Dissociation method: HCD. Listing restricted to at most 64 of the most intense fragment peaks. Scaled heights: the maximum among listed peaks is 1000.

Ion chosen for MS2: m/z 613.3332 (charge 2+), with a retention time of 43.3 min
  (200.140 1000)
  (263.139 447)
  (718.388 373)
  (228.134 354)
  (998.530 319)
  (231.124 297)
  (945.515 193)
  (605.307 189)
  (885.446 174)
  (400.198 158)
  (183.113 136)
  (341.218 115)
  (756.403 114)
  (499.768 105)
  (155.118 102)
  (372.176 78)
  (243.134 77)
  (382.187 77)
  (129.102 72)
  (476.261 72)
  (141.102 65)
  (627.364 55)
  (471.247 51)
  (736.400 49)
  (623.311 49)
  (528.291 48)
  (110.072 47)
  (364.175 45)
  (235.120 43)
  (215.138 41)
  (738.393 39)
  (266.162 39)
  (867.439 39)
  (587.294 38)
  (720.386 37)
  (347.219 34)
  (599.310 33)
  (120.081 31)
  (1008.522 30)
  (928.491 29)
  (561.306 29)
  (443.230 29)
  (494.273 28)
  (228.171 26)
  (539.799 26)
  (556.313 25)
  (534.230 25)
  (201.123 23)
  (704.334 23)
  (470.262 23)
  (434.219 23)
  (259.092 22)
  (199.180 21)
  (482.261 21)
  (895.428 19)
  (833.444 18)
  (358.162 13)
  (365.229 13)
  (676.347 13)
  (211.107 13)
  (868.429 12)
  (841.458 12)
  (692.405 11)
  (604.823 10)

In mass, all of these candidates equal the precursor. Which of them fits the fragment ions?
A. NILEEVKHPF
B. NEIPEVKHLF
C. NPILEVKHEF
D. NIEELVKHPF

Answer: A (NILEEVKHPF).

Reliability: 99%
Peak labels:
mz,ion
263.139,y2 +PF
400.198,y3 +H
528.291,y4 +K
627.364,y5 +V
756.403,y6 +E
885.446,y7 +E
443.230,y7^2+
998.530,y8 +L
499.768,y8^2+
556.313,y9^2+ +I
228.134,b2 +NI
341.218,b3 +L
470.262,b4 +E
599.310,b5 +E
482.261,b8^2+ +VKH
382.187,y3-H2O
738.393,y6-H2O
867.439,y7-H2O
868.429,y7-NH3
434.219,y7-H2O^2+
211.107,b2-NH3
945.515,b8-H2O
200.140,a2
604.823,prec-NH3^2+
215.138,internal LE-CO
228.171,internal VK
235.120,internal HP
243.134,internal LE
259.092,internal EE
266.162,internal KH
358.162,internal EEV
365.229,internal VKH
372.176,internal LEE
471.247,internal LEEV
494.273,internal EVKH
110.072,imm(H)
120.081,imm(F)